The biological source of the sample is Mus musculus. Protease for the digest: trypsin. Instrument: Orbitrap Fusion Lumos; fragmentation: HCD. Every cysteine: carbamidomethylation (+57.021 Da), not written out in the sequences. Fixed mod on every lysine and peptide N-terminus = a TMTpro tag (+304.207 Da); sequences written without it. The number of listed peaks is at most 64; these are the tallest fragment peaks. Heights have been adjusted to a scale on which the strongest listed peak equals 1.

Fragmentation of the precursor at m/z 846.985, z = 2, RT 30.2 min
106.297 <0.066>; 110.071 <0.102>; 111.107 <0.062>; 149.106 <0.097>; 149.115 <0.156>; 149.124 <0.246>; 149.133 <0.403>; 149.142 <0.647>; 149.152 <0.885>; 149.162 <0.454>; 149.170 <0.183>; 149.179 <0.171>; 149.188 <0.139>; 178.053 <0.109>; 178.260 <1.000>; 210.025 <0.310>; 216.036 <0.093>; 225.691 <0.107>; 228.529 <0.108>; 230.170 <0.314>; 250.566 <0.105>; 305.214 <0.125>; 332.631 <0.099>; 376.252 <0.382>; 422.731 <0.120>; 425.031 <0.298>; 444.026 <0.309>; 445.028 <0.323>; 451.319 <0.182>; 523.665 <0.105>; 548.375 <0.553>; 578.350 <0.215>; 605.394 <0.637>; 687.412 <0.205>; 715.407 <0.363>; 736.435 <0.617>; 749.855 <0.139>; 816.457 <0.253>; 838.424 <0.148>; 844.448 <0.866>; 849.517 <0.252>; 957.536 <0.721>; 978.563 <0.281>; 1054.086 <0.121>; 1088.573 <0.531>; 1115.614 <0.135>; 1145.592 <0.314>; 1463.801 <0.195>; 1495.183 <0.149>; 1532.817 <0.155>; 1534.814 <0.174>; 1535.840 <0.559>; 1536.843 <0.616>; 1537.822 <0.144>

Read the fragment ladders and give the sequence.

Precursor (2+) at m/z 846.985: neutral mass 1691.955 Da.

y ions read from the C-terminal end; the starting point is water plus a proton (19.018):
y1 451.319: +432.301 = K(+304.21)
y2 548.375: +97.056 = P
y3 605.394: +57.019 = G
y4 736.435: +131.041 = M
y5 849.517: +113.082 = L/I
y6 978.563: +129.046 = E
y7 1115.614: +137.051 = H
From: last y ion; to: whole peptide (MH+); difference: 577.35 = residues not identified by this step

Stepping through the b ions from the N-terminus, beginning from a proton (1.007):
b1 376.252: +375.245 = A with the terminal +304.21
b3 578.350: +202.098 = perhaps T + T
b4 715.407: +137.057 = H
b5 844.448: +129.041 = E
b6 957.536: +113.088 = L/I
b7 1088.573: +131.037 = M
b8 1145.592: +57.019 = G
Going from the last b ion to the whole peptide (MH+ minus water): 529.36 = a gap consistent with K(+304.21) + P

What the steps support is A[202.098 Da]HELMGPK; they leave the rest open. Read L as L or I.

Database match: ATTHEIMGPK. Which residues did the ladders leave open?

TT weighs 202.095, for the gap of 202.098.
Total: 1691.953 Da calculated, 1691.955 Da from the precursor.

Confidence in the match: 0.99
Fragment annotation: Imm-H at 110.071 | intact tag at 305.214 | b(1) at 376.252 | b(5)(2+) at 422.731 | y(1) at 451.319 | y(2) at 548.375 | b(3) at 578.350 | y(3) at 605.394 | a(4) at 687.412 | b(4) at 715.407 | y(4) at 736.435 | a(5) at 816.457 | b(5) at 844.448 | y(5) at 849.517 | b(6) at 957.536 | y(6) at 978.563 | b(7) at 1088.573 | y(7) at 1115.614 | b(8) at 1145.592